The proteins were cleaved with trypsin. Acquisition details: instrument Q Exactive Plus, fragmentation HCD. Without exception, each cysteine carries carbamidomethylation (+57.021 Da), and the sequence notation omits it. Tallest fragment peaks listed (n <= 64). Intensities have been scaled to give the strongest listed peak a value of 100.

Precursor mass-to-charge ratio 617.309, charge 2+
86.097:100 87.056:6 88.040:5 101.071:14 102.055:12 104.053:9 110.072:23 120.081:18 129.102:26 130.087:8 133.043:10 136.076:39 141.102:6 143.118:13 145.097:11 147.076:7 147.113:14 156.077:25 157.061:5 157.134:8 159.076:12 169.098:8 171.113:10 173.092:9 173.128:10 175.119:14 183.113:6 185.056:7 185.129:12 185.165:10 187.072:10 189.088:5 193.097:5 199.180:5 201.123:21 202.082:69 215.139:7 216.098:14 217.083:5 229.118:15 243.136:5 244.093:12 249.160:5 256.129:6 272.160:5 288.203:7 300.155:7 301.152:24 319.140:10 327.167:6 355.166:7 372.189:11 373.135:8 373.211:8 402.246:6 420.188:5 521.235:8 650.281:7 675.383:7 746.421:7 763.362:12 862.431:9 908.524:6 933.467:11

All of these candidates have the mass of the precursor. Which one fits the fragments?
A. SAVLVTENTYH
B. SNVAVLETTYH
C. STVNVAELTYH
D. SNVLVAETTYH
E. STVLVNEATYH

B
Matched b and y ions stand at 4 for A, 11 for B, 4 for C, 8 for D and 4 for E.

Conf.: confident, 99%
Labelled peaks: 86.10 (imm. L/I), 87.06 (imm. N), 102.06 (imm. E), 110.07 (imm. H), 136.08 (imm. Y), 143.12 (int(VA-CO)), 156.08 (y1), 171.11 (int(VA)), 185.06 (b2-NH3), 202.08 (b2), 215.14 (int(LE-CO)), 243.14 (int(LE)), 301.15 (b3), 319.14 (y2), 372.19 (b4), 420.19 (y3), 521.24 (y4), 650.28 (y5), 763.36 (y6), 862.43 (y7), 933.47 (y8)